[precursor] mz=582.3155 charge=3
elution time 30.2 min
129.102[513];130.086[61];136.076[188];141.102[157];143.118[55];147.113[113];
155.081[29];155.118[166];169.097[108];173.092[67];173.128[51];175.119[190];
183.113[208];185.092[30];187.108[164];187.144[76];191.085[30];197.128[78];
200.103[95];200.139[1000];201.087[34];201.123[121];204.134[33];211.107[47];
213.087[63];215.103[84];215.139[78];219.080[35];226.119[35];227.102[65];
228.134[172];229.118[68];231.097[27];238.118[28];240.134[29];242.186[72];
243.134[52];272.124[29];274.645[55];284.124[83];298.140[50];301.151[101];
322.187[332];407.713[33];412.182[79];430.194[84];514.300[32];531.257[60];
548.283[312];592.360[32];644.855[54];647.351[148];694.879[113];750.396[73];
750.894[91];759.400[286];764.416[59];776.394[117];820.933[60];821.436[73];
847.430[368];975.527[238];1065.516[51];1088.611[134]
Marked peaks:
175.119,y1 +R
322.187,y2 +F
226.119,y3 2+ +E
548.283,y4 +P
274.645,y4 2+
647.351,y5 +V
776.394,y6 +E
847.430,y7 +A
975.527,y8 +K
1088.611,y9 +L
694.879,y12 2+ +TAQ
759.400,y13 2+ +E
228.134,b2 +NI
531.257,y4-NH3
750.396,y13-H2O 2+
750.894,y13-NH3 2+
211.107,b2-NH3
200.139,a2
155.081,internal TA-H2O
173.092,internal TA
197.128,internal VP
200.103,internal AQ
201.087,internal AE
201.123,internal EV-CO
213.087,internal ET-H2O
215.139,internal IE-CO
227.102,internal PE
229.118,internal EV
231.097,internal ET
242.186,internal LK
243.134,internal IE
301.151,internal TAQ
430.194,internal ETAQ
Call: NIETAQLKAEVPEFR
ID confidence: 0.99
Alternative assignments: nothing close
Modified residues: none
Chemical formula: C77H125N21O25
Precursor mass error: +5.2 ppm
Bonds covered: 11 of 14
Protein match: Large ribosomal subunit protein bL19 (rplS, C7GEV1)
Observed mass: 1743.925 Da
Residues the ladder does not order: N1-I2, T4-Q6

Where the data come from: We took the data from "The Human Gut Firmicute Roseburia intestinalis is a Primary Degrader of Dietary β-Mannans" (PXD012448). The sample was prepared from Roseburia intestinalis L1-82. Conditions of this sample: strain: L1-82; genome: PRJNA30005; medium: YCFA with 0.5% acetylated galactoglucomannan; time: mid-exponential phase. The protease here was trypsin. Instrument and fragmentation method: Q Exactive, HCD.